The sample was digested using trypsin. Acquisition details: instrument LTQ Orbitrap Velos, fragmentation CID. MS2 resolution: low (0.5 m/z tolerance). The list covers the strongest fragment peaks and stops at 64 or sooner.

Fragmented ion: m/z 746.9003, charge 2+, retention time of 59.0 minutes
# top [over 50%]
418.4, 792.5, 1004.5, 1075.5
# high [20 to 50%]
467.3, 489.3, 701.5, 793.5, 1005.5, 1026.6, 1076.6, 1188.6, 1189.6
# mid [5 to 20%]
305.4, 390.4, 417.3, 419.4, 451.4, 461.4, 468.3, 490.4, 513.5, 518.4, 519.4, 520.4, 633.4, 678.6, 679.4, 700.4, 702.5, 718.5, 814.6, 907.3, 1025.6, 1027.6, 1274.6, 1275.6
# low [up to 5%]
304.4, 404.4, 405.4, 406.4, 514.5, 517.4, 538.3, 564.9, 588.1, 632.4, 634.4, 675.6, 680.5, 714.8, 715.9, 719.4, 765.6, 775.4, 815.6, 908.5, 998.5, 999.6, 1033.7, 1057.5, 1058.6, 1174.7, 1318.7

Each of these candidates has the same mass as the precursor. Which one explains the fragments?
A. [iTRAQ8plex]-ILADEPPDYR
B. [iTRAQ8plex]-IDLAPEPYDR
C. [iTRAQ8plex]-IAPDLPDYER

Option C.

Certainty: high
Matched peaks: y3 467.3 | y5 679.4 | y6 792.5 | y7 907.3 | y8 1004.5 | y9 1075.5 | y9^2 538.3 | b1 418.4 | b2 489.3 | b4 701.5 | b5 814.6 | b7 1026.6 | b9 1318.7 | y6-17 775.4 | y9-18 1057.5 | y9-17 1058.6 | a1 390.4 | a2 461.4 | b1 iso1 419.4 | y3 iso1 468.3 | b2 iso1 490.4 | y5 iso1 680.5 | b4 iso1 702.5 | y6 iso1 793.5 | b5 iso1 815.6 | y7 iso1 908.5 | y8 iso1 1005.5 | b7 iso1 1027.6 | y9 iso1 1076.6